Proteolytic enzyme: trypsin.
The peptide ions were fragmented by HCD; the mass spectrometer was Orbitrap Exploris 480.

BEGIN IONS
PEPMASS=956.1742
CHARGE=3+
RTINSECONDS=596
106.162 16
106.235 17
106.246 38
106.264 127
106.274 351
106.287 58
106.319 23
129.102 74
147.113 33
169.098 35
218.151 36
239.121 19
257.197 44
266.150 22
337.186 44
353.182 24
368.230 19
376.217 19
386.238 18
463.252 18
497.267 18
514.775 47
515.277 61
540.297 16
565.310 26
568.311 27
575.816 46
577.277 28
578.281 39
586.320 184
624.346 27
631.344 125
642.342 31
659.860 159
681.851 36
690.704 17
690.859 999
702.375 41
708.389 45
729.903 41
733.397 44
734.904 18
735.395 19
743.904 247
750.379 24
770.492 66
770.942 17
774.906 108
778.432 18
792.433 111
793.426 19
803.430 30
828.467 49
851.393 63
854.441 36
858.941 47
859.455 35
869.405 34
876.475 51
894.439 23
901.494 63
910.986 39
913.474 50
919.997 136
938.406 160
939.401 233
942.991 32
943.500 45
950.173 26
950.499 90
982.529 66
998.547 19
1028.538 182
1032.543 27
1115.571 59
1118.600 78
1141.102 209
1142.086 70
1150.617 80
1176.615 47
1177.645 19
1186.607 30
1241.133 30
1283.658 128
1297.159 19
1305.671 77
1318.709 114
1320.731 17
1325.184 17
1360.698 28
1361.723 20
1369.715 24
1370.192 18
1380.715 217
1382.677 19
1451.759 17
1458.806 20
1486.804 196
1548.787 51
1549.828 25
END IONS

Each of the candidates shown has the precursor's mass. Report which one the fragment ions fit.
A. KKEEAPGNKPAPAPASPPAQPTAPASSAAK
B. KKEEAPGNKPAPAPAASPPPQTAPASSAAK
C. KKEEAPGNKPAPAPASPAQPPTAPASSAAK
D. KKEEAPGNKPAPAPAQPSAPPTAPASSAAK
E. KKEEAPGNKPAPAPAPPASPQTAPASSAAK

E, i.e. KKEEAPGNKPAPAPAPPASPQTAPASSAAK. b and y ions that find a matching peak: 42 for A, 42 for B, 39 for C, 39 for D and 48 for E.

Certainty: 99%
Ions assigned: b2²⁺ (129.102) | y1 (147.113) | int(AP) (169.098) | y2 (218.151) | b2 (257.197) | int(PAP) (266.150) | int(PAPA) (337.186) | int(PPAS) (353.182) | b3-H2O (368.230) | y4 (376.217) | b3 (386.238) | y5 (463.252) | b4-H2O (497.267) | y11²⁺ (514.775) | b4 (515.277) | b10²⁺ (540.297) | int(PGNKPA) (565.310) | b5-H2O (568.311) | b11²⁺ (575.816) | b5 (586.320) | b12²⁺ (624.346) | y7 (631.344) | y14²⁺ (642.342) | b13²⁺ (659.860) | y15-H2O²⁺ (681.851) | y15²⁺ (690.859) | y8 (702.375) | b14²⁺ (708.389) | b15-H2O²⁺ (734.904) | b15-NH3²⁺ (735.395) | b15²⁺ (743.904) | y17²⁺ (774.906) | b16²⁺ (792.433) | y9 (803.430) | b8 (854.441) | y19²⁺ (858.941) | b18²⁺ (876.475) | b19-H2O²⁺ (910.986) | y10-H2O (913.474) | b19²⁺ (919.997) | y21²⁺ (942.991) | y21²⁺ M+1 (943.500) | prec-H2O³⁺ (950.173) | prec-NH3³⁺ (950.499) | b9 (982.529) | y22-NH3²⁺ (998.547) | y11 (1028.538) | b21²⁺ (1032.543) | y12 (1115.571) | b23²⁺ (1118.600) | y25²⁺ (1141.102) | b11 (1150.617) | y26²⁺ (1176.615) | y13 (1186.607) | y27²⁺ (1241.133) | y14 (1283.658) | y28-NH3²⁺ (1297.159) | y28²⁺ (1305.671) | b13 (1318.709) | b28²⁺ (1325.184) | b29²⁺ (1360.698) | y29²⁺ (1369.715) | y15 (1380.715) | y16 (1451.759) | a15 (1458.806) | b15 (1486.804) | y17 (1548.787)